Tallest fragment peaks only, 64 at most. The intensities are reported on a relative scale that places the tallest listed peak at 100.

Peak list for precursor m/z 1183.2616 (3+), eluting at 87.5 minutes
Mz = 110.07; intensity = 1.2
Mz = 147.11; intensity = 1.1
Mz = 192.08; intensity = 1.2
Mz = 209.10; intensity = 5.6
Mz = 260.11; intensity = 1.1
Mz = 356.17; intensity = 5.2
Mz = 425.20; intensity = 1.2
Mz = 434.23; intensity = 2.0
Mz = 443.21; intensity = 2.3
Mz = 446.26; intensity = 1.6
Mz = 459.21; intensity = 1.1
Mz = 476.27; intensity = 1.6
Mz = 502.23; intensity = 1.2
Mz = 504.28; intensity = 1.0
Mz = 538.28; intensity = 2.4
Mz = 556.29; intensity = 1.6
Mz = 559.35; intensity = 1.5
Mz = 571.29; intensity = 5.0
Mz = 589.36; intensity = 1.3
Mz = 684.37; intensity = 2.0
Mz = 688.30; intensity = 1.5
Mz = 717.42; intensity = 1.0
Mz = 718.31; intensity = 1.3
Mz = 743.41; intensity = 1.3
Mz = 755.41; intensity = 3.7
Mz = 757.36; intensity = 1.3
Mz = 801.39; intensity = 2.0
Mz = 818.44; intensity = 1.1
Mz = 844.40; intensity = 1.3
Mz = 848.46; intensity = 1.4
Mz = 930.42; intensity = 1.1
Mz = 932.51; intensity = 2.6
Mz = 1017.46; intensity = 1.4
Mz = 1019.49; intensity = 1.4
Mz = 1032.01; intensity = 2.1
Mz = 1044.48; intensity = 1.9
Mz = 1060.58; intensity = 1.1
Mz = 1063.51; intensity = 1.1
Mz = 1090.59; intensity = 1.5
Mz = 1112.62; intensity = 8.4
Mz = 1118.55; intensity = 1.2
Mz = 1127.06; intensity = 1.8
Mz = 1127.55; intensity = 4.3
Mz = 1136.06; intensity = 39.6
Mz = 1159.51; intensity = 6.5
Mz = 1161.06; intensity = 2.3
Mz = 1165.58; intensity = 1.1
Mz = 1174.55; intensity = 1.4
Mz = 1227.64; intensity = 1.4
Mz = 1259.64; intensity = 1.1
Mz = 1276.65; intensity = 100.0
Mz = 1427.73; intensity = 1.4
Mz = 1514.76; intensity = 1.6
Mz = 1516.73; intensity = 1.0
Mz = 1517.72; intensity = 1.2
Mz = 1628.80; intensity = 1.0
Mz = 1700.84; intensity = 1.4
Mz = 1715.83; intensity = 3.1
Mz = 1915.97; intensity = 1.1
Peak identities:
y1 +K	147.11
y4 +AES	434.23
y5 +H	571.29
y6 +I	684.37
y7 +A	755.41
y10 +PFI	1112.62
y11 +D	1227.64
y13 +AE	1427.73
y14 +S	1514.76
y15 +N	1628.80
y16 +S	1715.83
y18 +SI	1915.97
y19 2+ +F	1032.01
y21 2+ +AH	1136.06
y4-NH3 2+	209.10
y21-H2O 2+	1127.06
y21-NH3 2+	1127.55
int(AHF)	356.17
int(AHFS)	443.21
immonium H	110.07
Possible sequences:
1) TGIKIYVSDDGKAHFSISNSAEDPFIAIHAESK (prob. 90%)
Mods: none; Calculated mass: 3546.7631 Da; Precursor error: -0.0 ppm; Bonds covered: 14 of 32; Order not shown by the fragments: T1-K12, A13-H14, S16-I17, A21-E22, P24-I26, A30-S32

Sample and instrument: The sample analysed here came from Homo sapiens. Sample details: material: saliva; clinical group: healthy; fraction: 3. Fragmentation | HCD.